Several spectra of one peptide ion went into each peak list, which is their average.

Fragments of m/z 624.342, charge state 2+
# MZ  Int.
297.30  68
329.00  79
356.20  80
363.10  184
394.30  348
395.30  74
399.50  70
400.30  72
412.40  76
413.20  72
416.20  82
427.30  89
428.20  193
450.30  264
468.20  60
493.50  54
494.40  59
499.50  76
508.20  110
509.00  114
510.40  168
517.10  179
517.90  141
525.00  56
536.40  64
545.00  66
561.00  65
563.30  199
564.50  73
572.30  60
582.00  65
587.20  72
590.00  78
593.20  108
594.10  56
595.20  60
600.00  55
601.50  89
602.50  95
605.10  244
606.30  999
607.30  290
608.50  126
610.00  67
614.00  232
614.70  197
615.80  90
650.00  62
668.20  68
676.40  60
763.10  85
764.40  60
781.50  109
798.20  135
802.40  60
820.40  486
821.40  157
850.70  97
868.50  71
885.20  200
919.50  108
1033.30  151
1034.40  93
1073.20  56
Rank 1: TLNVGSLLSGMR
Posterior probability: 99%
Chemical formula: C52H94N16O17S
Cleavages seen: 6 of 11
Species: Schizosaccharomyces pombe
Residues whose order the peaks leave open: T1-N3, G5-S6, G10-R12
Labelled peaks: 329.00 = b3, 363.10 = y3, 400.30 = a4, 428.20 = b4, 450.30 = y4, 468.20 = b5-NH3, 563.30 = y5, 572.30 = b6, 676.40 = y6, 781.50 = b8-NH3, 802.40 = y8-H2O, 820.40 = y8, 821.40 = y8 isotope, 868.50 = b9-NH3, 919.50 = y9

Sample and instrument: The biological material was derived from Schizosaccharomyces pombe. The fragmentation method was CID. Fragments were measured at unit resolution, so match them within 0.5 m/z.